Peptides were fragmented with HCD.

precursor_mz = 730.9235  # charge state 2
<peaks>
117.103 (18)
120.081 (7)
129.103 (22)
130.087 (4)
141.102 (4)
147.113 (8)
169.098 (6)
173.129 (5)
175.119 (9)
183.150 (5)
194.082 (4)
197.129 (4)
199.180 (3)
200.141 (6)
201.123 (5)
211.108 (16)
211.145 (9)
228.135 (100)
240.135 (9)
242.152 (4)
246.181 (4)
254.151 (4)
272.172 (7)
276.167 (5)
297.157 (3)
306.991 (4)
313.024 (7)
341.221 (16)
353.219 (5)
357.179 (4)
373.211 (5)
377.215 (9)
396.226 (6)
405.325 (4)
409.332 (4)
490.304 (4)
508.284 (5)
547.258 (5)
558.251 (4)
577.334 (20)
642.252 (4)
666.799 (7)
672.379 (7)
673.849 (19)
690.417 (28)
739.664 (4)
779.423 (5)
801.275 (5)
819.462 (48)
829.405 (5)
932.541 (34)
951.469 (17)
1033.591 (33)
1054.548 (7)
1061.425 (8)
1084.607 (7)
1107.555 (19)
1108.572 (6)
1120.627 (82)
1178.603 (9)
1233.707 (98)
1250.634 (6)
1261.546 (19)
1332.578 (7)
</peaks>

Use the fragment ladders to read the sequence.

The precursor is at m/z 730.9235, its charge is 2+, and its neutral mass is 1459.832 Da.

The y ladder begins at 19.018 (water plus a proton) and is read from the C-terminus:
y1 175.119: +156.101 = R
y2 276.167: +101.048 = T
y3 377.215: +101.048 = T
y4 490.304: +113.089 = L/I
y5 577.334: +87.030 = S
y6 690.417: +113.083 = L/I
y7 819.462: +129.045 = E
y8 932.541: +113.079 = L/I
y9 1033.591: +101.050 = T
y10 1120.627: +87.036 = S
y11 1233.707: +113.080 = L/I
From: last y ion; to: whole peptide (MH+); difference: 227.13 = possibly A + R, or L/I + N, or Q + V

Series: b; read from: N-terminus; start: a proton (1.007):
b2 228.135: +227.128 = possibly A + R, or L/I + N, or Q + V
b3 341.221: +113.086 = L/I

These steps get as far as [227.128 Da]LSTLELSLTTR, leaving the gaps open. Each L may be isoleucine.

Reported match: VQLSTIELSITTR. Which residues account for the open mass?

Gap 227.128 -> VQ (227.127)
Peptide mass: 1459.825 Da (calculated).

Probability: 0.99
Assigned peaks: [(175.119, "y1"), (276.167, "y2"), (377.215, "y3"), (490.304, "y4"), (577.334, "y5"), (690.417, "y6"), (819.462, "y7"), (932.541, "y8"), (1033.591, "y9"), (1120.627, "y10"), (1233.707, "y11"), (228.135, "b2"), (341.221, "b3"), (672.379, "y12-H2O++"), (211.108, "b2-NH3"), (200.141, "a2"), (173.129, "int(LS-CO)"), (201.123, "int(LS)"), (242.152, "int(QL)")]